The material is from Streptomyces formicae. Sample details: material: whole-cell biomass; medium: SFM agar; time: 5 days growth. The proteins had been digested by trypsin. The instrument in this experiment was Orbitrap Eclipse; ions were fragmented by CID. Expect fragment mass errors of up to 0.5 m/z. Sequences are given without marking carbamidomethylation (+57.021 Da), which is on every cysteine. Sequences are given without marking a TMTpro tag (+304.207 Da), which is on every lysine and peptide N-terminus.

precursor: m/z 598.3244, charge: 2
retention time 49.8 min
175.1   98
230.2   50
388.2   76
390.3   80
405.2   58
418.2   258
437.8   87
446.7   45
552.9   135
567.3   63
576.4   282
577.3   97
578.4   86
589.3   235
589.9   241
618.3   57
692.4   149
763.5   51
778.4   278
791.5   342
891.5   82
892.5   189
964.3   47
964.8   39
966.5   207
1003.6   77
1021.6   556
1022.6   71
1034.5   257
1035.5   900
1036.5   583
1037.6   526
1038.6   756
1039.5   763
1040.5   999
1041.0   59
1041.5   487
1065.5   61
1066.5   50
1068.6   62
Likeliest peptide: LCNVTER - very high
PTMs: only the fixed ones
Elemental formula: C43[13C]7H87N13[15N]2O16S
Theoretical neutral mass: 1194.6351 Da
Precursor mass error: -0.8 ppm
Matched intensity: 27%
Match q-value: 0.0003
Protein: Secreted protein (KY5_7565, A0A291QM91)
Protein's organism: Streptomyces formicae
Measured neutral mass: 1194.634 Da
Peak identities:
| m/z | ion |
|---|---|
| 175.1 | y1 |
| 405.2 | y3 |
| 618.3 | y5 |
| 778.4 | y6 |
| 418.2 | b1 |
| 692.4 | b3 |
| 791.5 | b4 |
| 892.5 | b5 |
| 1021.6 | b6 |
| 388.2 | y3-NH3 |
| 1003.6 | b6-H2O |
| 390.3 | a1 |
| 763.5 | a4 |
| 589.3 | precursor-H2O(2+) |
| 1022.6 | b6+i |